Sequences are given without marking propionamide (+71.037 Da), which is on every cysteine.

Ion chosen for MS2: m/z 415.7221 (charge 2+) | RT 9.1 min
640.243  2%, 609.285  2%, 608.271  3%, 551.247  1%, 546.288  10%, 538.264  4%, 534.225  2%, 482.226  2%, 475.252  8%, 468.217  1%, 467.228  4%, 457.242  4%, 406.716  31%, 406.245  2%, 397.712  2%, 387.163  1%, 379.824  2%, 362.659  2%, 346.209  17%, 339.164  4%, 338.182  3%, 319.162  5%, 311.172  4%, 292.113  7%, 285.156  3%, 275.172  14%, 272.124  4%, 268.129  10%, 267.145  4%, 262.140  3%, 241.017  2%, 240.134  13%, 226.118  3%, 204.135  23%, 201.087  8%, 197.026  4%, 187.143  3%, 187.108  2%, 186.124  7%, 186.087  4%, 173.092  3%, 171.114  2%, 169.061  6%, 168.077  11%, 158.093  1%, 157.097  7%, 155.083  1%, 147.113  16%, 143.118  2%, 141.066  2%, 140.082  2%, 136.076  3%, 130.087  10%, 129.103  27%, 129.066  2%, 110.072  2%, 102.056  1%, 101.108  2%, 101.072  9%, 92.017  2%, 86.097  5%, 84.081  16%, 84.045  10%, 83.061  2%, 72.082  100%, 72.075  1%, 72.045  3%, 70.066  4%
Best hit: QGVAEAAGK, high, 99%
Modifications: none
Calculated monoisotopic mass: 829.4294 Da
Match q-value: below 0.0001
From protein: Alpha-synuclein (SNCA, P37840)
Position in protein: 24-32
Order taken from the database: Q1-G2
Explained peaks:
ion	m/z
imm V	72.082
imm E-H2O	84.045
imm K-NH3	84.081
a1	101.072
imm K	101.108
imm E	102.056
int(AG)	129.066
y1-H2O	129.103
y1-NH3	130.087
int(VA-CO)	143.118
y1	147.113
int(GV)	157.097
a2	158.093
b2-H2O	168.077
b2-NH3	169.061
int(VA)	171.114
int(AE-CO)	173.092
b2	186.087
y2-H2O	186.124
y2-NH3	187.108
int(AE)	201.087
y2	204.135
b3-H2O	267.145
b3-NH3	268.129
int(AEA)	272.124
y3	275.172
b3	285.156
b4-H2O	338.182
b4-NH3	339.164
y4	346.209
p-H2O(2+)	406.716
y5-H2O	457.242
b5-H2O	467.228
y5	475.252
b6-H2O	538.264
y6	546.288

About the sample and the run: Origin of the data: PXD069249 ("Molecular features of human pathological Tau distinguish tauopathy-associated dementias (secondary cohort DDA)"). Taxonomy: Homo sapiens. Recorded for this sample: material: brain tissue, Brodmann area 39; extract: sarkosyl-insoluble fraction; clinical group: progressive supranuclear palsy. Protein cleavage by trypsin. Fragmentation was carried out by HCD, with Q Exactive HF as the instrument.